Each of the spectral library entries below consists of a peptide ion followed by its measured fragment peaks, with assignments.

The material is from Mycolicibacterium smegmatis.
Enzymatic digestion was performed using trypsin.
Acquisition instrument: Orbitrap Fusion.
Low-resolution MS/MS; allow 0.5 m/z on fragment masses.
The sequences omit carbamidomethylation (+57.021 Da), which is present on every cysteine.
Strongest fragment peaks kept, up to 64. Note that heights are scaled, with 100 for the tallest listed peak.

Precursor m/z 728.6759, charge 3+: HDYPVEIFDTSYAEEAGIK
1184.7=11 y11 M+1 | 1183.6=16 y11
1068.6=17 y10 | 1007.0=11
967.5=27 y9 | 935.7=21
881.5=15 y8 M+1 | 880.5=32 y8
855.5=29 b7 M+1 | 854.4=63 b7
844.1=34 | 826.4=14 a7
800.5=12 | 786.4=19
742.3=42 b6 M+1 | 741.4=100 b6
723.4=13 b6-H2O | 718.5=16 y7 M+1
717.4=55 y7 | 668.4=23
667.2=11 | 646.4=19 y6
612.3=30 b5 | 584.5=14
517.3=20 y5 | 513.2=12 b4
505.9=51 | 458.4=13
455.2=11 | 427.5=15
416.2=50 b3 | 398.1=27 b3-H2O
388.3=32 y4 | 371.2=14 y4-NH3 or b6²⁺
369.2=13 | 343.3=73
326.2=26 | 317.2=14 y3
315.1=16 | 284.1=16
263.1=17 | 253.1=27 b2
251.0=17 | 243.2=11
242.0=13 | 235.1=22 b2-H2O
233.2=13 | 226.2=34
223.1=13 | 201.2=11
199.3=18 | 186.2=14
185.2=22 | 183.2=14
175.1=21 | 171.2=16
159.0=17 | 155.1=15
147.1=22 y1 | 143.2=16
136.2=74 Imm-Y | 130.1=13
129.1=21 y1-H2O | 120.2=31 Imm-F
Certainty: 99%

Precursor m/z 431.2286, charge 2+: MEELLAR
740.3=6 | 731.3=16 y6 M+1
730.4=47 y6 | 661.4=18
660.4=22 | 657.4=6
656.4=13 | 602.4=17 y5 M+1
601.4=69 y5 | 584.3=7
583.4=12 | 571.4=7
557.3=7 | 548.3=7
539.3=12 | 474.4=6
472.3=29 y4 | 428.3=51
390.1=7 b3 | 384.7=7
372.2=9 | 359.3=24 y3
342.2=17 y3-NH3 | 331.2=9
326.2=9 | 298.2=8
285.2=11 | 282.1=22
261.1=18 b2 | 246.2=18 y2
243.1=13 b2-H2O | 233.1=49 a2
231.1=7 | 229.1=38 y2-NH3
227.2=6 | 218.2=28
215.1=16 | 211.1=21
209.0=8 | 206.2=6
205.1=13 | 204.1=6
202.1=10 | 201.1=20
200.2=15 | 199.2=12
188.1=32 | 185.2=7
183.2=23 | 178.0=11
177.1=100 | 175.1=48 y1
174.1=7 | 173.1=55
170.1=10 | 159.1=7
158.1=17 y1-NH3 | 157.0=6 y1-H2O
147.1=10 | 143.1=18
130.1=12 | 129.1=23
128.1=7 | 120.2=29
Certainty: 99%

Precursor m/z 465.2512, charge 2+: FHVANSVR
782.5=4 y7 | 661.4=1
656.3=2 | 655.4=1
646.4=18 y6 M+1 | 645.4=100 y6
644.4=1 | 628.4=5
627.4=3 y6-H2O | 611.4=1
547.3=10 y5 M+1 | 546.3=66 y5
529.4=4 | 528.3=1
511.2=1 | 475.3=7 y4
458.3=4 y4-NH3 | 456.4=1
447.8=2 | 443.2=2
441.3=1 | 426.3=2
391.8=30 y7²⁺ | 384.2=11 b3
383.5=3 | 372.3=3
361.2=4 y3 | 355.2=3
354.2=4 | 344.2=5 y3-NH3
286.2=8 | 285.1=78 b2
274.3=3 y2 | 269.1=3
268.2=30 | 258.2=4
257.2=30 a2 or y2-NH3 | 241.2=1
240.1=2 | 239.2=1
237.1=12 | 230.2=1
225.2=1 | 224.2=3
213.2=2 | 212.2=16
209.2=21 | 192.2=1
187.1=2 | 186.1=1
183.1=1 | 176.1=1
175.2=18 y1 | 171.1=2
167.1=1 | 166.1=21
164.2=2 | 159.1=2
158.1=3 y1-NH3 | 157.0=1
138.1=2 | 130.2=1
129.1=2 | 120.2=4
Certainty: 99%

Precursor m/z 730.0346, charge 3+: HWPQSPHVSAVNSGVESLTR
1318.7=11 y13 | 1220.7=30 y12 M+1
1219.7=45 y12 | 1183.6=9
1182.6=17 | 1132.7=10 y11
1062.6=9 y10 M+1 | 1061.6=15 y10
1044.5=14 | 1043.5=9
1031.5=10 | 963.6=23
962.7=28 y9 | 952.2=10
933.3=64 y18²⁺ | 925.1=9
915.8=10 | 871.6=9
866.9=12 | 858.5=10
849.4=12 | 848.5=15 y8
834.5=10 | 804.4=16
787.4=11 | 786.5=10
777.1=11 y15²⁺ | 746.5=14
745.5=14 | 734.3=10
733.3=13 | 721.3=16
674.6=11 | 646.3=12
623.1=14 | 618.4=9 b5-H2O
605.4=17 y5 | 579.3=10
566.7=13 | 555.5=24 b10-H2O²⁺
529.2=19 | 519.8=14
476.4=14 y4 | 435.8=65 b7²⁺
421.8=32 | 354.1=10
325.3=13 | 324.2=100 b2
302.2=19 | 297.1=13
296.2=66 a2 | 277.2=15
271.2=15 | 249.1=13
235.3=11 | 226.0=12
215.2=11 | 201.1=11
187.2=41 | 186.2=10
175.2=15 y1 | 159.1=21 Imm-W
130.1=12 | 129.1=10
Certainty: 99%

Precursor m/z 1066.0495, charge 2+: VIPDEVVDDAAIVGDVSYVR
1379.6=14 y13 | 1300.6=18
1264.8=23 | 1150.6=14
1149.1=16 | 1144.4=14
1086.5=14 | 1079.6=26
1078.6=20 y10 | 1076.2=17
1075.5=21 | 1018.6=15
1007.5=24 y9 | 957.0=15
942.2=17 | 939.6=21
933.3=14 | 895.3=15 y8 M+1
894.5=32 y8 | 867.4=14 b8
818.4=16 | 796.5=16 y7 M+1
795.4=36 y7 | 792.4=16
786.4=14 | 752.3=17 b7
697.1=17 | 682.9=22
656.4=15 | 653.3=18 b6
628.2=15 | 623.3=17 y5
614.7=20 | 563.3=14
555.3=19 | 549.4=23
541.4=15 | 540.3=22
527.2=18 | 524.4=19 y4
466.2=16 | 443.2=15
442.1=23 | 441.3=29
440.6=24 | 425.3=17 b4
415.2=19 | 413.2=19
366.0=16 | 344.1=15
342.2=100 | 315.2=14
253.3=15 | 237.2=14
227.2=23 | 213.1=32 b2
200.1=13 | 199.1=31
187.3=14 | 185.1=43 a2
175.1=21 y1 | 136.1=20 Imm-Y
130.0=18 | 129.1=14
Certainty: 99%